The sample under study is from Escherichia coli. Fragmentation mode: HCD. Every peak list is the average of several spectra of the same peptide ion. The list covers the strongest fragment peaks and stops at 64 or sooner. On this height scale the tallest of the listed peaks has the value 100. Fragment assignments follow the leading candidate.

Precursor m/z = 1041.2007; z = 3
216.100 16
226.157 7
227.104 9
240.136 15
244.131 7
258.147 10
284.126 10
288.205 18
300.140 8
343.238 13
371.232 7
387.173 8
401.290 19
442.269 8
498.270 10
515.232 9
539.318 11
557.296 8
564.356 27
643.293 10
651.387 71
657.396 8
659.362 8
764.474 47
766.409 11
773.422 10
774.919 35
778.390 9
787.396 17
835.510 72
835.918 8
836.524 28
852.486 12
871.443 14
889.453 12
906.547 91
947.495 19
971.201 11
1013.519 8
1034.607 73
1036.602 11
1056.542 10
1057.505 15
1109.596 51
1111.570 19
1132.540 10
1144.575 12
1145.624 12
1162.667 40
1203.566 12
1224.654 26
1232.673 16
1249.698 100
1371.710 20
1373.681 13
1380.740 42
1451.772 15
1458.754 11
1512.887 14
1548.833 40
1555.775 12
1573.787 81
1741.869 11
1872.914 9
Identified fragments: 288.205 y2; 401.290 y3; 564.356 y4; 651.387 y5; 764.474 y6; 835.510 y7; 906.547 y8; 1034.607 y9; 1162.667 y10; 1249.698 y11; 1380.740 y12; 1451.772 y13; 1548.833 y14; 774.919 y14^2; 258.147 b3; 371.232 b4; 442.269 b5; 557.296 b6; 1111.570 b11; 1224.654 b12; 1458.754 b14; 1573.787 b15; 787.396 b15^2; 835.918 b16^2; 1741.869 b17; 871.443 b17^2; 1872.914 b18; 1232.673 y11-NH3; 766.409 y14-NH3^2; 240.136 b3-H2O; 1555.775 b15-H2O; 778.390 b15-H2O^2; 343.238 a4; 216.100 internal SQ; 226.157 internal PK; 227.104 internal EP; 284.126 internal DPA; 300.140 internal PAM; 387.173 internal PAMS; 515.232 internal PAMSQ; 539.318 internal PKAEI; 643.293 internal PAMSQQ; 836.524 y7+i
Call: VTGLADEPKAEIFSDPAMSQQAALSYLLR (prob. 99%)
Modifications: none | Monoisotopic mass: 3120.5802 Da | Matched intensity: 80% | From protein: Translocation and assembly module subunit TamB (tamB, P39321) | Residues: 1121-1149